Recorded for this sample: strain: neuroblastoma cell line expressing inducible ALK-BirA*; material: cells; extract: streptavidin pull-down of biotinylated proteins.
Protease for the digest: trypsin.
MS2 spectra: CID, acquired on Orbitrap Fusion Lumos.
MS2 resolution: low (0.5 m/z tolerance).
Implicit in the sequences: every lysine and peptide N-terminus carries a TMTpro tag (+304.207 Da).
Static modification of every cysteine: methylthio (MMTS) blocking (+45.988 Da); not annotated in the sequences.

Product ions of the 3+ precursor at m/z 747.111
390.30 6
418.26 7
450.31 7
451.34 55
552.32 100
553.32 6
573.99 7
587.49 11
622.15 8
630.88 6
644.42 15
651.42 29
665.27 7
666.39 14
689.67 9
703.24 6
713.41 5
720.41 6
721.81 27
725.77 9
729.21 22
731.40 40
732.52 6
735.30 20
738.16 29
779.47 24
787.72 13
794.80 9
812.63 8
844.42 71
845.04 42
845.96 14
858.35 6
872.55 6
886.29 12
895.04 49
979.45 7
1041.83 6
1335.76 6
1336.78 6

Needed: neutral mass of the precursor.
2238.311 Da, where the mass equals 3 times (m/z − 1.00728).

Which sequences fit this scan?
LLLSPGGSGSSSLQVTK, secure, 99%

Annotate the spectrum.
| m/z | ion |
|---|---|
| 552.32 | y2 |
| 844.42 | b15^2 |
| 451.34 | y1 |
| 895.04 | b16^2 |
| 731.40 | b4 or b13^2 |
| 651.42 | y3 |
| 721.81 | b13-18^2 |
| 779.47 | y4 |
| 644.42 | b3 |
| 587.49 | b10^2 |
| 794.80 | b14^2 |
| 418.26 | b1 |
| 979.45 | y6 |
| 665.27 | b12-18^2 |
| 630.88 | b11^2 |
| 1336.78 | y11-18 |
| 553.32 | y2 M+1 |
| 713.41 | b4-18 |

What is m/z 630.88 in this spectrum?
Assignment for m/z 630.88: b11^2, i.e. the first 11 residues (LLLSPGGSGSS), charge 2+.